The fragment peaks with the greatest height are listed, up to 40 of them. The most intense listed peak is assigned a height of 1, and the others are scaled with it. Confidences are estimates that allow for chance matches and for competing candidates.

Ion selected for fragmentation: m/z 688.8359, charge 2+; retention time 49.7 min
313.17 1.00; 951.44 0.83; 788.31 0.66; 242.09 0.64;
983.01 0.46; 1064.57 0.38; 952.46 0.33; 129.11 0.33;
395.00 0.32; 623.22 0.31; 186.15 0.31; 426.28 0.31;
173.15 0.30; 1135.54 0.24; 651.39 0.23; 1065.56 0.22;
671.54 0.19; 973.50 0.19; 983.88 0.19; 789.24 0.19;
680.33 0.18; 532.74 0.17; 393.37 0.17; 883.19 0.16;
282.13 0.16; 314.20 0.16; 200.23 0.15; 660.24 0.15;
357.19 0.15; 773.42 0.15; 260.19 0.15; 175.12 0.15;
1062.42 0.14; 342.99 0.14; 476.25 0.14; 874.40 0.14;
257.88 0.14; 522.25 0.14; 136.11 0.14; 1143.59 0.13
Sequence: [+42.0106]-AQALYHEEFAR (99%)
Modifications: acetylation on the N-terminus | Chemical formula: C62H89N17O19 | Theoretical neutral mass: 1375.6521 Da | Error: +3.8 ppm | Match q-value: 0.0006 | Precursor neutral mass: 1375.657 Da
Labelled peaks: {"imm(Y)": 136.11, "y1": 175.12, "b2": 242.09, "b3": 313.17, "y3": 393.37, "y6++": 395.00, "b4": 426.28, "y7++": 476.25, "y4": 522.25, "y8++": 532.74, "y5": 651.39, "y6": 788.31, "y6 M+1": 789.24, "y7": 951.44, "y7 M+1": 952.46, "y8": 1064.57, "y8 M+1": 1065.56, "y9": 1135.54}

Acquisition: This one is from Sus scrofa domesticus. The sample: strain: Duroc; material: seminal plasma extracellular vesicles; method: nano-LC C18, Orbitrap Fusion Lumos, positive mode, data-dependent acquisition. Proteins were proteolysed with trypsin. For these spectra the fragmentation method was HCD. Fragments were measured at unit resolution, so match them within 0.5 m/z.